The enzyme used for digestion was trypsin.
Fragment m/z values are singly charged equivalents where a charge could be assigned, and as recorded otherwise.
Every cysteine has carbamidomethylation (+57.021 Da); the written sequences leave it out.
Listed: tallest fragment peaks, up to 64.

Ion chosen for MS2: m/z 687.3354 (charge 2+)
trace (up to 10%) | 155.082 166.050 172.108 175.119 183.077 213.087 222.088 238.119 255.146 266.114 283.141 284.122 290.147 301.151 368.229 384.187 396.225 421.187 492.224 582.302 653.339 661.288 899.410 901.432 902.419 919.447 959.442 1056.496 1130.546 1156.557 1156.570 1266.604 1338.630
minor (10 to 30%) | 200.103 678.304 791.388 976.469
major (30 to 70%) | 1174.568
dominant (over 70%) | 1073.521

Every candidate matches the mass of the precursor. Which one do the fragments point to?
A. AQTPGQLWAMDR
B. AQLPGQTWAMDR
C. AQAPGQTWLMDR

A = AQTPGQLWAMDR.

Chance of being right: 0.99
Peaks accounted for: y1 = 175.119 | y2 = 290.147 | y3 = 421.187 | y4 = 492.224 | y5 = 678.304 | y6 = 791.388 | y7 = 919.447 | y8 = 976.469 | y9 = 1073.521 | y10 = 1174.568 | b2 = 200.103 | b3 = 301.151 | y7-H2O = 901.432 | y7-NH3 = 902.419 | y8-NH3 = 959.442 | y9-NH3 = 1056.496 | y10-H2O = 1156.557 | b2-NH3 = 183.077 | b3-H2O = 283.141 | b3-NH3 = 284.122 | a2 = 172.108 | int. PG = 155.082 | int. QTPG = 384.187 | int. PGQL = 396.225 | int. PGQLW = 582.302 | int. PGQLWA = 653.339